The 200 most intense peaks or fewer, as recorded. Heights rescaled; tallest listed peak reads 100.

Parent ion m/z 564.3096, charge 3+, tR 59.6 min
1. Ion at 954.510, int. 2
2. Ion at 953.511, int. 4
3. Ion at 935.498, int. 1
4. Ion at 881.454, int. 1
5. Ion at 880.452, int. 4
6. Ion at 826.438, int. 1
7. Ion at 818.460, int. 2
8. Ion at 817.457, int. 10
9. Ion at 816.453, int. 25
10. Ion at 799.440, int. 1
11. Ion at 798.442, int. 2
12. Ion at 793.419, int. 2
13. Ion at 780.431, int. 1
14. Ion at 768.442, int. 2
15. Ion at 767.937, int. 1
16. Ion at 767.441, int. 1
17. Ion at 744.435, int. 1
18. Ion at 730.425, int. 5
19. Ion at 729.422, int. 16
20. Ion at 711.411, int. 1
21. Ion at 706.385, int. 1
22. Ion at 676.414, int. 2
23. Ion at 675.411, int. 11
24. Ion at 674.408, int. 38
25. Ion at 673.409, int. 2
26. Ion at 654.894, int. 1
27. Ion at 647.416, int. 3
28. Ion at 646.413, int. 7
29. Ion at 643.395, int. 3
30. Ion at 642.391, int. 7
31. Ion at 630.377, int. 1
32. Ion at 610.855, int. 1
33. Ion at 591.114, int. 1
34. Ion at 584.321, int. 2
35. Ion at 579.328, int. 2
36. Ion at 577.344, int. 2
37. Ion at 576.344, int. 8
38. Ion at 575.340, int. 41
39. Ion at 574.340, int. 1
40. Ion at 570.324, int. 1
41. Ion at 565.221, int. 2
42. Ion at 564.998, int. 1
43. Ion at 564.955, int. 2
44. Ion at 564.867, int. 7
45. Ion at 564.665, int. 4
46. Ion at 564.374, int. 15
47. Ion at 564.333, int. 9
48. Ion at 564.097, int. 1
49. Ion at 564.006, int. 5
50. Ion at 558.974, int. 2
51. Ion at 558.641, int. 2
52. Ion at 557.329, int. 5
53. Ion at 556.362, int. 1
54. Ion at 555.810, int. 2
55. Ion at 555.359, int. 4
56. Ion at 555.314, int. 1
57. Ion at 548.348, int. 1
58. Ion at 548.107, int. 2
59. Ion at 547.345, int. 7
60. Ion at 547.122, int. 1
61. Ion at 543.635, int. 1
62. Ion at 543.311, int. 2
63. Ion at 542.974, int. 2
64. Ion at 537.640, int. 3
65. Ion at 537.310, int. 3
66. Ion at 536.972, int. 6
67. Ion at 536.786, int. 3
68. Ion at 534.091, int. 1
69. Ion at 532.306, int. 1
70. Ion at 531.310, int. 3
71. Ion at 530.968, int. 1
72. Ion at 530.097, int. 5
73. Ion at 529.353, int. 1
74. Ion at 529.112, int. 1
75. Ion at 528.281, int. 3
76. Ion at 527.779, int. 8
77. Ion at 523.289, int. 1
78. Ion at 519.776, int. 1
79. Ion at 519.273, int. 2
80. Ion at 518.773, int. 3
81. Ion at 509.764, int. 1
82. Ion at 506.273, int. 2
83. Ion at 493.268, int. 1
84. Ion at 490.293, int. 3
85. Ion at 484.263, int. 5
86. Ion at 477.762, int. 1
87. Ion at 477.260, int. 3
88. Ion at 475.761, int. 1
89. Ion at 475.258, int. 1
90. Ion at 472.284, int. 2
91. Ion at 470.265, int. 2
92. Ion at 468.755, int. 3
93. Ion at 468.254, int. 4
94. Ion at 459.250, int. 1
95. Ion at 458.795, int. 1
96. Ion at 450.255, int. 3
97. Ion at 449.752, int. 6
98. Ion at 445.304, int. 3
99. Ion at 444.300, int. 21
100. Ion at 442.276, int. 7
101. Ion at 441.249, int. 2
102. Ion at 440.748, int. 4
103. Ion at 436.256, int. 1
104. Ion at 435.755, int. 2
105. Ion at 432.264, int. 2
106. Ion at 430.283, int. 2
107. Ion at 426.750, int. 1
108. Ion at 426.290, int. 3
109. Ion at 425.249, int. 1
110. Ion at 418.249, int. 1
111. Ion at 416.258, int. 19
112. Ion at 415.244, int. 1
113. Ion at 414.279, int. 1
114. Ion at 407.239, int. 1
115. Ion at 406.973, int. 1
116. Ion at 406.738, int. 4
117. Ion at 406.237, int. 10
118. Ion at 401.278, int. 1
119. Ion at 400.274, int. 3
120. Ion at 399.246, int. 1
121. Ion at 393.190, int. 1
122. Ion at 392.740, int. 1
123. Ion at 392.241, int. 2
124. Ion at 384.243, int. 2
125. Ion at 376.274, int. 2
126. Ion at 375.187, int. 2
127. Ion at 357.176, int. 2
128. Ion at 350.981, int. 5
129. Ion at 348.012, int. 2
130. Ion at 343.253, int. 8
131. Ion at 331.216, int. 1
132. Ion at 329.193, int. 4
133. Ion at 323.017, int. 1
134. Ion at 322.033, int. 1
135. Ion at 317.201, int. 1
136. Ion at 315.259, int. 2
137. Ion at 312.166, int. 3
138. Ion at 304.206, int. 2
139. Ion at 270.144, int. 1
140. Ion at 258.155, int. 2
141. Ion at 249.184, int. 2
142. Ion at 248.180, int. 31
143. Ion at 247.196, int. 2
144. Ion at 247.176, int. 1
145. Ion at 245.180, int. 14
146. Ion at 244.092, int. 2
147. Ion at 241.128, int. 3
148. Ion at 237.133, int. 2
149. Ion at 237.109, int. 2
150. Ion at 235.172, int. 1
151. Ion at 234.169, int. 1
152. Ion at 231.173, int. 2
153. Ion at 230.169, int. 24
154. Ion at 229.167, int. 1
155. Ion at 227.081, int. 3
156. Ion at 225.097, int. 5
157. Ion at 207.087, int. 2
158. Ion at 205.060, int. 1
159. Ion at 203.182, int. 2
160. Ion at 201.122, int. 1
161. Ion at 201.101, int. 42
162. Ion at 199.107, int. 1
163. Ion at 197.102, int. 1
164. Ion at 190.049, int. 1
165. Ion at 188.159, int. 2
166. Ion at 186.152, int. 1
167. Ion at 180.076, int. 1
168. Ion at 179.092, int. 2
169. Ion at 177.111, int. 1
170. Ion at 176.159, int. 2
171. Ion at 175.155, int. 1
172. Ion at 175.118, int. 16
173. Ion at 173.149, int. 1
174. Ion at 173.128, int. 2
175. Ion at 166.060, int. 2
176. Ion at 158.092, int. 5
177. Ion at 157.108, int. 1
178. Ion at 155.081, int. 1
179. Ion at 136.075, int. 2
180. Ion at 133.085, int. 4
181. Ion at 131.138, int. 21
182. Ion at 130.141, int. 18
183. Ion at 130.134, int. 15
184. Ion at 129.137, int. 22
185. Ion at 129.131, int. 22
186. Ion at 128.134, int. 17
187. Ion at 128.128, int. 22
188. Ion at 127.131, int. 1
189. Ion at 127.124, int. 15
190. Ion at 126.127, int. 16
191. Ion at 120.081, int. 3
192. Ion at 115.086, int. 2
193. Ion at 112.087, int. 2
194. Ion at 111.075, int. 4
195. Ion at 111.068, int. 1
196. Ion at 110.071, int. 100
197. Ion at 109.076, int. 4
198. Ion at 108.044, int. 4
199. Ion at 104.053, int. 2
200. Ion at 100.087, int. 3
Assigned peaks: 175.118 [y1 +R]; 393.190 [y3 +AM[Oxidation]]; 506.273 [y4 +L]; 706.385 [y6 +SI]; 793.419 [y7 +S]; 880.452 [y8 +S]; 343.253 [b1 +[TMT6plex]-L]; 444.300 [b2 +T]; 575.340 [b3 +M]; 674.408 [b4 +V]; 406.237 [b5^2 +H]; 449.752 [b6^2 +S]; 493.268 [b7^2 +S]; 536.786 [b8^2 +S]; 157.108 [y1-H2O]; 158.092 [y1-NH3]; 258.155 [y2-CH4SO]; 329.193 [y3-CH4SO]; 442.276 [y4-CH4SO]; 555.359 [y5-CH4SO]; 642.391 [y6-CH4SO]; 729.422 [y7-CH4SO]; 816.453 [y8-CH4SO]; 953.511 [y9-CH4SO]; 426.290 [b2-H2O]; 557.329 [b3-H2O]; 440.748 [b6-H2O^2]; 484.263 [b7-H2O^2]; 527.779 [b8-H2O^2]; 584.321 [b9-H2O^2]; 315.259 [a1]; 547.345 [a3]; 646.413 [a4]; 542.974 [precursor-CH4SO^3]; 173.128 [int(SI-CO)]; 197.102 [int(HS-CO)]; 201.122 [int(SI)]; 207.087 [int(HS-H2O)]; 225.097 [int(HS)]; 237.133 [int(VH)]; 375.187 [int(SSSI)]; 104.053 [immonium M]; 110.071 [immonium H]; 112.087 [immonium R-NH3]; 230.169 [intact tag]; 126.127 [tag reporter]; 127.124 [tag reporter]; 127.131 [tag reporter]; 128.128 [tag reporter]; 128.134 [tag reporter]; 129.131 [tag reporter]; 129.137 [tag reporter]; 130.134 [tag reporter]; 130.141 [tag reporter]; 131.138 [tag reporter]; 111.075 [immonium H isotope]; 231.173 [intact tag isotope]; 406.738 [b5^2 isotope]; 407.239 [b5^2 2nd isotope]; 441.249 [b6-H2O^2 isotope]; 445.304 [b2 isotope]; 450.255 [b6^2 isotope]; 528.281 [b8-H2O^2 isotope]; 543.311 [precursor-CH4SO^3 isotope]; 548.348 [a3 isotope]; 556.362 [y5-CH4SO isotope]; 576.344 [b3 isotope]; 577.344 [b3 2nd isotope]; 643.395 [y6-CH4SO isotope]; 647.416 [a4 isotope]; 675.411 [b4 isotope]; 676.414 [b4 2nd isotope]; 730.425 [y7-CH4SO isotope]; 817.457 [y8-CH4SO isotope]; 818.460 [y8-CH4SO 2nd isotope]; 881.454 [y8 isotope]; 954.510 [y9-CH4SO isotope]
Proposed peptides:
- [TMT6plex]-LTMVHSSSILAM[Oxidation]R [99%]
Modified residues: a TMT 6/10/11-plex tag on the N-terminus and oxidation on M12 | Elemental formula: C69[13C]4H128N19[15N]O21S2 | Theoretical neutral mass: 1689.9109 Da | Mass error: -2.3 ppm | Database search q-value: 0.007 | Specificity: one end was not made by the enzyme | Order not fixed by the main ion series: A11-M12

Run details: Source species: Mus musculus. Recorded for this sample: material: CD4+ T cell blasts; extract: streptavidin affinity purification; mixed: p110δ-AviTag vs control pull-down, unstimulated vs TCR-stimulated. enzyme=trypsin. Mass spectrometer Q Exactive Plus, fragmentation HCD.